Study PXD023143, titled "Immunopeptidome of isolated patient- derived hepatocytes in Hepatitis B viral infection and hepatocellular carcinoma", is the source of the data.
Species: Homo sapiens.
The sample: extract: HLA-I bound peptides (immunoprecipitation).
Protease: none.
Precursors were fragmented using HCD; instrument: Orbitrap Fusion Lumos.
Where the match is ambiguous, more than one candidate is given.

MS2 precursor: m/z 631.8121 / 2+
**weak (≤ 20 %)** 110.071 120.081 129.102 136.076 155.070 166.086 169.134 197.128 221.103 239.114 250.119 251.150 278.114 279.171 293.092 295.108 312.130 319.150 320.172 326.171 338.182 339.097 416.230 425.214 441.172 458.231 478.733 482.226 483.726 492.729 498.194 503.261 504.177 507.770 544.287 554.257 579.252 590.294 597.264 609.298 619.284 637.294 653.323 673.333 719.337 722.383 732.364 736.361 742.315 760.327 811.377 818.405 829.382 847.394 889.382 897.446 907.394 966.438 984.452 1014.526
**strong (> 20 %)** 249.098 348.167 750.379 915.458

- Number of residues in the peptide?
  A total of 11 residues.

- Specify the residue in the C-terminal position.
  Phenylalanine (F)

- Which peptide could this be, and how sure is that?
  (pyro)-QHVPVESSHLF - 99%

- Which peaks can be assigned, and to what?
  249.098: b2
915.458: y8
348.167: b3
637.294: int(PVESSH)
320.172: a3
221.103: a2
719.337: y6
416.230: y3
492.729: b9 2+
458.231: y8 2+
590.294: y5
110.071: H immonium
1014.526: y9
120.081: F immonium
818.405: y7
897.446: y8-H2O
425.214: int(SSHL)
483.726: b9-H2O 2+
279.171: y2
251.150: int(HL)
829.382: b8-H2O
169.134: int(VP-CO)
503.261: y4
326.171: int(PVE)
984.452: b9
197.128: int(VP)
847.394: b8
312.130: int(SSH)
673.333: b6
166.086: y1
966.438: b9-H2O
441.172: int(ESSH)
507.770: y9 2+
338.182: int(SHL)
544.287: b5

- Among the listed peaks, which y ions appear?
  y1, y2, y3, y4, y5, y6, y7, y8 and y9.

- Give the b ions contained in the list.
  b2, b3, b5, b6, b8 and b9.

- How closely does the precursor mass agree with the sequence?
  The expected m/z is 631.8118, making the error +0.4 ppm.